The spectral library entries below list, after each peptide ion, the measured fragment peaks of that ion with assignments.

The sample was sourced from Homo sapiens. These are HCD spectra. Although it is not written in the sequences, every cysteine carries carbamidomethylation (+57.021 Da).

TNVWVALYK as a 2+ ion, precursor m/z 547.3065
110.072	5	?
113.035	6	?
120.081	26	?
127.087	19	?
129.066	15	?
129.102	45	y1-H2O
130.087	28	y1-NH3
136.076	20	imm. Y
147.113	30	y1
155.081	7	?
159.077	5	?
159.092	15	imm. W
171.077	7	?
171.113	6	int VA
172.072	4	?
175.119	19	?
181.061	6	?
186.090	4	?
186.124	4	?
187.072	6	?
198.088	5	b2-H2O
199.071	6	b2-NH3
199.180	12	?
215.138	4	?
216.098	100	b2
217.133	12	?
245.128	4	?
258.158	5	int VW-CO
261.160	5	?
270.145	15	?
271.143	5	?
276.171	4	?
284.197	11	int VAL
286.155	18	int VW
292.166	5	y2-H2O
294.181	7	?
299.135	24	?
310.178	24	y2
311.176	4	?
315.165	6	b3
357.192	19	int WVA
385.224	4	int VWV
391.232	24	?
423.260	12	y3
440.264	4	?
456.224	17	?
470.277	4	int WVAL
494.299	29	y4
531.329	4	?
537.313	5	?
569.344	5	?
593.367	38	y5
604.934	4	?
656.859	4	?
694.890	38	?
700.412	4	?
779.445	40	y6
830.264	4	?
878.514	16	y7
885.467	5	?
944.544	5	?
962.550	6	?
998.543	18	?
1090.645	51	?
P(correct): 99%

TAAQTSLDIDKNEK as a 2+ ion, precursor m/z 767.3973
129.103	25	y1-H2O
143.119	25	?
145.098	38	a2
147.114	7	y1
171.113	19	?
173.093	83	b2
175.120	7	?
200.105	29	int AQ
203.104	10	?
231.099	23	?
240.097	7	?
244.131	28	b3
258.108	6	?
261.158	28	?
272.162	20	?
294.953	19	?
299.136	6	?
304.164	7	?
359.159	9	?
372.190	22	b4
383.195	9	?
390.200	21	y3
473.230	6	?
518.299	43	y4
558.255	7	?
613.407	6	?
628.317	8	?
633.326	39	y5
634.282	44	?
635.293	7	?
636.830	10	y11-H2O++
637.325	47	y11-NH3++
645.834	27	y11++
655.323	7	?
659.041	8	?
662.154	7	?
663.838	27	?
672.354	10	y12-H2O++
672.843	9	y12-NH3++
681.354	82	y12++
716.871	9	y13++
717.361	9	?
746.407	35	y6
747.373	33	?
748.366	26	?
750.377	8	?
758.392	39	parent-H2O++
861.438	52	y7
876.410	29	?
947.449	26	?
974.513	25	y8
1004.476	76	?
1006.477	22	?
1030.800	7	?
1061.560	60	y9
1115.505	19	?
1132.529	29	?
1146.562	9	?
1162.601	100	y10
1169.463	6	?
1273.651	8	?
1290.674	7	y11
1362.672	12	?
1363.654	9	?
P(correct): 99%

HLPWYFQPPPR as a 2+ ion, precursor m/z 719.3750
101.072	7	imm. Q
102.055	8	?
110.072	53	imm. H
115.022	3	?
120.081	17	imm. F
125.071	5	?
126.055	9	?
127.087	7	?
129.103	13	?
130.086	6	?
133.043	5	?
136.076	12	imm. Y
138.055	5	?
138.066	11	?
143.118	4	?
147.113	7	?
155.082	3	?
159.092	5	imm. W
160.043	7	?
171.113	5	?
175.120	13	y1
178.053	5	?
178.134	17	?
183.149	4	?
187.145	3	?
195.113	5	int PP
197.129	5	?
199.108	6	?
201.124	4	?
206.129	8	?
210.026	5	?
215.140	5	?
223.156	100	a2
227.103	8	?
233.165	4	?
234.124	4	?
251.151	65	b2
256.145	9	int PW-CO
260.198	3	?
261.159	3	?
272.173	10	y2
284.140	15	int PW
309.192	4	?
342.131	7	?
352.198	8	y3-NH3
406.245	4	?
436.233	4	?
447.203	8	int PWY
449.252	16	y4-NH3
459.210	3	?
466.279	29	y4
570.306	3	?
616.382	3	?
641.336	4	?
707.363	4	?
741.408	9	y6
904.468	14	y7
967.524	4	?
988.544	3	?
1090.553	7	y8
1167.598	4	?
1170.588	3	y9-NH3
1187.602	81	y9
1190.596	3	?
P(correct): 99%

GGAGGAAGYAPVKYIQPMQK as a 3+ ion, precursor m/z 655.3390
110.072	9	?
113.071	13	?
115.050	14	b2
129.066	13	int GA
129.102	86	y1-H2O
130.086	13	y1-NH3
136.076	34	imm. Y
141.066	59	?
147.113	15	y1
169.134	17	int PV-CO
186.087	40	b3
193.097	13	int GY-CO
197.128	11	int PV
198.087	31	?
212.103	34	?
215.114	16	a4
221.092	10	int GY
229.097	10	?
229.129	13	?
243.109	17	b4
255.109	16	?
257.124	13	int AGGA
257.160	16	y2-H2O
258.145	27	y2-NH3
269.124	33	?
272.135	14	a5
275.171	16	y2
283.141	13	?
292.129	23	int AGY
300.130	12	b5
318.145	10	?
325.223	23	int PVK
326.145	23	?
335.173	9	?
343.172	16	a6
353.156	42	b6-H2O
357.158	22	int QPM
363.166	9	int AAGY
371.168	13	b6
375.167	12	?
389.182	9	y3-NH3
406.214	11	y3
424.193	29	b7-H2O
503.266	100	y4
613.313	13	?
614.298	29	y5-NH3
616.349	29	y10++
651.866	12	y11++
652.367	12	y11++ 13C
729.429	34	int PVKYIQ
744.407	20	y6
761.908	21	y13++
762.409	30	y13++ 13C
797.426	23	y14++
800.465	11	?
831.411	21	?
833.442	10	?
889.967	11	y17++
890.462	16	y17++ 13C
907.471	41	y7
1019.338	9	?
1035.562	22	y8
1091.589	9	?
1231.686	48	y10
P(correct): 99%